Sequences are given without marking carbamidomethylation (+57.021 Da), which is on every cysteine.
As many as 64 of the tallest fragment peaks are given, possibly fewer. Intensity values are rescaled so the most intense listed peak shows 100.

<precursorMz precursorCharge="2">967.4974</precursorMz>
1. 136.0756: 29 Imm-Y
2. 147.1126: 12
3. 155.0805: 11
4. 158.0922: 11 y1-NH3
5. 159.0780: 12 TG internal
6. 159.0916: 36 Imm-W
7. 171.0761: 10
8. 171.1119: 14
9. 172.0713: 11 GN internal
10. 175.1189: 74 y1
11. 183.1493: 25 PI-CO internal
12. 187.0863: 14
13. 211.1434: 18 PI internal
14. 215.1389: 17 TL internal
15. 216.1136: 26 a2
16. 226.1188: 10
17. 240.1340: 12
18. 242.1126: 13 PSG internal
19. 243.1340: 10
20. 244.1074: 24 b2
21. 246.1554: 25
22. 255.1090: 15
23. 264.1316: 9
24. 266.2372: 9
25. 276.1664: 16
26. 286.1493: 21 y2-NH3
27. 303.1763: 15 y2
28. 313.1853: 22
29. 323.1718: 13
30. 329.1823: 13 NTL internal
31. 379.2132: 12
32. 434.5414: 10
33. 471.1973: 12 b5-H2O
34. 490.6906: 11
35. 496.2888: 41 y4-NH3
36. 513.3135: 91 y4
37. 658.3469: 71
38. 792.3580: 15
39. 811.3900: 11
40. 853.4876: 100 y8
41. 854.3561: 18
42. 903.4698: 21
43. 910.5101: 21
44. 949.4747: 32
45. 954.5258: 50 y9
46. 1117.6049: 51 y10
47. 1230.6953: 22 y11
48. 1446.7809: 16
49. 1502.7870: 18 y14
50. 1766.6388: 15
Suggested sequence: GWSTGNTLYTPSGVPIQR
Estimated confidence: very high
Lower-ranked matches: none
Modifications: none; Bond coverage: 9 of 17; From protein: Pyruvate kinase (CHLRE_05g234700v5, A0A2K3DST4); Position in protein: 677-694; Taxon: Chlamydomonas reinhardtii; Observed mass: 1932.980 Da; Residues whose order the peaks leave open: G1-W2, S3-T4, G5-T7, P11-V14, P15-I16

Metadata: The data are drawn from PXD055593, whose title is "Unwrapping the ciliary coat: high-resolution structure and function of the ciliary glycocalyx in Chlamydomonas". The biological source of the sample is Chlamydomonas reinhardtii. For digestion, trypsin was used. Data were collected with HCD fragmentation on Q Exactive HF.